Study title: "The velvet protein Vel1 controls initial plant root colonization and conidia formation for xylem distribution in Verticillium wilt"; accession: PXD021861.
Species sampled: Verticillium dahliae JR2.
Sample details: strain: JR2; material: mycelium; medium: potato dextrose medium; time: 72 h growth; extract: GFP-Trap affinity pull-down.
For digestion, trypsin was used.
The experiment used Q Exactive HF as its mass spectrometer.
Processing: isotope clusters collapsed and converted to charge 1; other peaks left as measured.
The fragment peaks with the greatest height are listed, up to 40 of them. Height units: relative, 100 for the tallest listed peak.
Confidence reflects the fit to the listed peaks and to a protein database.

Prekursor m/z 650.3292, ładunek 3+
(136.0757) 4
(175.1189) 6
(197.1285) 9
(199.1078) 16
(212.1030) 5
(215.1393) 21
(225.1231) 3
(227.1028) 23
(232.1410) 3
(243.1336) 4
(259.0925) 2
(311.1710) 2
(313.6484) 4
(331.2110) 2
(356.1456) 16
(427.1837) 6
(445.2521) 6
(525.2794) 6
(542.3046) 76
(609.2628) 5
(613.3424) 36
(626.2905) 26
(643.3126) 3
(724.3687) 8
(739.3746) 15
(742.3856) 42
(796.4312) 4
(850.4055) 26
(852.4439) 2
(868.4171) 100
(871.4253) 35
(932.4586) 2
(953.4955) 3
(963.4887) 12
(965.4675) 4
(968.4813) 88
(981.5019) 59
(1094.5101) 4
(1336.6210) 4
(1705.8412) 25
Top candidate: ELPREQDLPEEAPNVGR
Match confidence: 99%
Elemental formula: C82H133N25O30 | Calculated monoisotopic mass: 1947.9650 Da | Matched intensity: 90% | Bonds covered: 11 of 16 | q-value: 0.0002 | Neutral mass: 1947.966 Da | Order not fixed by the main ion series: E1-L2, P3-D7
Ions assigned:
- y1, 175.1189
- int. PE-CO, 199.1078
- int. PN, 212.1030
- a2, 215.1393
- b2-H2O, 225.1231
- int. PE, 227.1028
- y2, 232.1410
- b2, 243.1336
- int. EE, 259.0925
- int. PNV, 311.1710
- y3, 331.2110
- int. PEE, 356.1456
- int. PEEA, 427.1837
- y4, 445.2521
- y5-NH3, 525.2794
- y5, 542.3046
- y6, 613.3424
- int. PREQD, 626.2905
- y7-H2O, 724.3687
- int. PREQDL, 739.3746
- y7, 742.3856
- b7-H2O, 850.4055
- b7, 868.4171
- y8, 871.4253
- b8-H2O, 963.4887
- y9, 968.4813
- b8, 981.5019